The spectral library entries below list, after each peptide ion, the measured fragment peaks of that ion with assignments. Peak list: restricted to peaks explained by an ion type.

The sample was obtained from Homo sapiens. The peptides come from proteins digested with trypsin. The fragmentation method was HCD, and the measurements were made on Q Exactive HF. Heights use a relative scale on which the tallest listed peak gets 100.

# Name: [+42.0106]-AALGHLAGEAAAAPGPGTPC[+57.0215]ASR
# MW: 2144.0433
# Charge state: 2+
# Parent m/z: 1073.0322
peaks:
peak 167.093 I=4 <internal GH-CO>
peak 175.119 I=4 <y1>
peak 195.088 I=3 <internal GH>
peak 251.150 I=5 <internal HL>
peak 270.181 I=3 <a3>
peak 298.176 I=3 <b3>
peak 308.171 I=9 <internal LGH>
peak 355.197 I=13 <b4>
peak 379.206 I=3 <internal ALGH>
peak 464.259 I=16 <a5>
peak 492.256 I=73 <b5>
peak 577.346 I=6 <a6>
peak 590.271 I=18 <y5>
peak 605.340 I=55 <b6>
peak 613.327 I=4 <b14-H2O^2>
peak 676.378 I=38 <b7>
peak 733.394 I=11 <b8>
peak 845.397 I=5 <y8>
peak 862.443 I=23 <b9>
peak 902.419 I=10 <y9>
peak 933.477 I=22 <b10>
peak 982.447 I=6 <y10-NH3>
peak 999.469 I=100 <y10>
peak 1004.516 I=20 <b11>
peak 1053.488 I=4 <y11-NH3>
peak 1064.517 I=11 <precursor-NH3^2>
peak 1070.508 I=35 <y11>
peak 1075.564 I=25 <b12>
peak 1141.542 I=31 <y12>
peak 1146.595 I=27 <b13>
peak 1283.617 I=22 <y14>
peak 1284.616 I=23 <y14 isotope>
peak 1469.672 I=42 <y16>
peak 1540.719 I=49 <y17>
peak 1653.808 I=18 <y18>
peak 1654.801 I=23 <y18 isotope>
Probability correct: 99%

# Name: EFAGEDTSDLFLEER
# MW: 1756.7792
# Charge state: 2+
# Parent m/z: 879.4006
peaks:
peak 175.119 I=33 <y1>
peak 187.071 I=17 <internal GE>
peak 233.165 I=25 <internal LF-CO>
peak 249.123 I=98 <a2>
peak 258.108 I=26 <internal AGE>
peak 261.160 I=25 <internal LF>
peak 277.118 I=39 <b2>
peak 302.098 I=9 <internal GED>
peak 304.162 I=38 <y2>
peak 330.145 I=36 <b3-H2O>
peak 373.135 I=19 <internal AGED>
peak 374.243 I=10 <internal LFL>
peak 387.165 I=17 <b4-H2O>
peak 433.205 I=41 <y3>
peak 546.288 I=54 <y4>
peak 693.359 I=64 <y5>
peak 806.442 I=78 <y6>
peak 921.467 I=45 <y7>
peak 1008.497 I=72 <y8>
peak 1109.551 I=75 <y9>
peak 1206.567 I=15 <y10-H2O>
peak 1224.575 I=100 <y10>
peak 1353.631 I=24 <y11>
peak 1410.622 I=79 <y12>
peak 1481.667 I=38 <y13>
Probability correct: 99%

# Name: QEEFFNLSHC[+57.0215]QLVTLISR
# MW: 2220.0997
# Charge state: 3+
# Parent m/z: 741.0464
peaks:
peak 175.119 I=20 <y1>
peak 201.123 I=10 <internal LS>
peak 215.140 I=11 <internal TL>
peak 225.098 I=15 <internal SH>
peak 230.114 I=17 <a2>
peak 240.099 I=23 <b2-H2O>
peak 241.082 I=39 <b2-NH3>
peak 258.108 I=11 <b2>
peak 262.119 I=14 <internal FN>
peak 262.151 I=21 <y2>
peak 369.139 I=19 <b3-H2O>
peak 370.124 I=42 <b3-NH3>
peak 375.235 I=17 <y3>
peak 488.320 I=25 <y4>
peak 513.190 I=12 <internal SHC[+57.0215]Q>
peak 516.205 I=12 <b4-H2O>
peak 517.195 I=15 <b4-NH3>
peak 589.366 I=83 <y5>
peak 613.839 I=52 <y10^2>
peak 657.354 I=24 <y11^2>
peak 657.854 I=29 <y11^2 isotope>
peak 688.436 I=64 <y6>
peak 701.798 I=15 <b11-H2O^2>
peak 713.896 I=12 <y12^2>
peak 714.398 I=14 <y12^2 isotope>
peak 735.039 I=26 <precursor-H2O^3>
peak 770.915 I=29 <y13^2>
peak 801.522 I=52 <y7>
peak 844.449 I=51 <y14^2>
peak 890.405 I=16 <b7-H2O>
peak 917.987 I=18 <y15^2>
peak 929.582 I=56 <y8>
peak 1089.607 I=100 <y9>
peak 1226.671 I=26 <y10>
peak 1313.702 I=35 <y11>
Probability correct: 90%

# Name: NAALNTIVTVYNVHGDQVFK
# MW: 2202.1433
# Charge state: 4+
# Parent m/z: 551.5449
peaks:
peak 186.087 I=44 <b2>
peak 257.124 I=47 <b3>
peak 294.181 I=47 <y2>
peak 329.181 I=15 <internal LNT>
peak 370.210 I=17 <b4>
peak 521.310 I=15 <y4>
peak 567.291 I=45 <b6-H2O>
peak 585.299 I=62 <b6>
peak 603.800 I=24 <y10^2>
peak 653.331 I=15 <y11^2>
peak 693.354 I=64 <y6>
peak 703.859 I=37 <y12^2>
peak 753.401 I=40 <y13^2>
peak 830.416 I=100 <y7>
peak 929.493 I=40 <y8>
peak 1206.592 I=24 <y10>
Probability correct: 99%

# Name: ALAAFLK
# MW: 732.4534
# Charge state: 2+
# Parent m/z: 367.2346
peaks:
peak 84.081 I=4 <imm(K-NH3)>
peak 86.097 I=100 <imm(L/I)>
peak 115.087 I=2 <internal AA-CO>
peak 120.081 I=32 <imm(F)>
peak 129.102 I=10 <y1-H2O>
peak 130.086 I=5 <y1-NH3>
peak 143.081 I=3 <internal AA>
peak 147.113 I=17 <y1>
peak 157.134 I=96 <a2>
peak 185.128 I=23 <b2>
peak 191.118 I=2 <internal AF-CO>
peak 219.113 I=4 <internal AF>
peak 233.165 I=5 <internal FL-CO>
peak 242.186 I=3 <y2-H2O>
peak 256.165 I=3 <b3>
peak 260.197 I=17 <y2>
peak 261.160 I=1 <internal FL>
peak 290.150 I=27 <internal AAF>
peak 332.195 I=1 <internal AFL>
peak 403.234 I=3 <internal LAAF>
peak 407.265 I=7 <y3>
peak 478.302 I=6 <y4>
peak 549.339 I=19 <y5>
peak 662.419 I=1 <y6>
Probability correct: 99%

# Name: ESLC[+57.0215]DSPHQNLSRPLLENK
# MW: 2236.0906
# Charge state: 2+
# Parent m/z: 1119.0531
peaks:
peak 261.155 I=12 <y2>
peak 390.197 I=6 <y3>
peak 503.283 I=7 <y4>
peak 713.420 I=30 <y6>
peak 724.904 I=13 <y12^2>
peak 773.430 I=20 <y13^2>
peak 816.944 I=36 <y14^2>
peak 874.470 I=6 <y15^2>
peak 926.374 I=18 <b8>
peak 956.561 I=24 <y8>
peak 988.978 I=22 <b17^2>
peak 1011.023 I=19 <y17^2>
peak 1046.016 I=18 <b18^2>
peak 1054.433 I=6 <b9>
peak 1069.632 I=12 <y9>
peak 1110.049 I=51 <precursor-H2O^2>
peak 1110.546 I=100 <precursor-NH3^2>
peak 1183.683 I=26 <y10>
peak 1294.719 I=12 <y11-NH3>
peak 1311.745 I=25 <y11>
peak 1524.686 I=12 <b13>
peak 1545.834 I=32 <y13>
peak 1632.879 I=7 <y14>
peak 1633.891 I=13 <y14 isotope>
Probability correct: 99%